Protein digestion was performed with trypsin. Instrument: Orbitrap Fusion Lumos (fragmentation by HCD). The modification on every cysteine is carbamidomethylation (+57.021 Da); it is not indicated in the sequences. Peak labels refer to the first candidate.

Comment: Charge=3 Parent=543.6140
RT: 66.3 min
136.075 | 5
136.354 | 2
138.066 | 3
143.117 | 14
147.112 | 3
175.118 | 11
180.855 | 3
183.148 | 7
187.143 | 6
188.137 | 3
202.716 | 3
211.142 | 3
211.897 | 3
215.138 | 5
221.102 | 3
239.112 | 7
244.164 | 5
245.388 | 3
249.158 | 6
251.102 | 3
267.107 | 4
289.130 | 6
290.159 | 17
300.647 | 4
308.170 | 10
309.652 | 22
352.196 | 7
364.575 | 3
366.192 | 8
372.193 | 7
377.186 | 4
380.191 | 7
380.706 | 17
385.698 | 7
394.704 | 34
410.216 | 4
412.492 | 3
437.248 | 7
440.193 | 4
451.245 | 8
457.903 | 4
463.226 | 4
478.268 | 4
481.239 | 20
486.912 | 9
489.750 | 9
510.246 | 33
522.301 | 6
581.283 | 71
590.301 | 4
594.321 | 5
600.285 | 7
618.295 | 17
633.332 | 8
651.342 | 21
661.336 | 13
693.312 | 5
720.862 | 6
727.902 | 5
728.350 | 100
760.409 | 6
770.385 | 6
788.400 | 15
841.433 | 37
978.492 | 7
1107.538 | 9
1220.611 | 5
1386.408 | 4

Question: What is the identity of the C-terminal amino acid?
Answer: Arginine, symbol R.

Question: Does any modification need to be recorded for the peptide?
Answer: No modification to report.

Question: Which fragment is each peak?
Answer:
143.117	a2
175.118	y1
187.143	TL-CO internal
215.138	TL internal
221.102	HT-H2O internal
239.112	HT internal
267.107	EH internal
289.130	y2-NH3
290.159	b3-H2O
308.170	b3
352.196	IHT internal
380.191	LEH internal
385.698	b7-H2O^2+
394.704	b7^2+
451.245	b8^2+
481.239	y8-NH3^2+
486.912	y12^3+
489.750	y8^2+
510.246	y4
522.301	b5
581.283	y5
633.332	b6-H2O
651.342	b6
661.336	y11^2+
720.862	y12-H2O^2+
728.350	y6
760.409	a7
770.385	b7-H2O
788.400	b7
841.433	y7
978.492	y8
1107.538	y9
1220.611	y10

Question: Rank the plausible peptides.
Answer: {"GIHTLEHLFAGFMR": "99%"}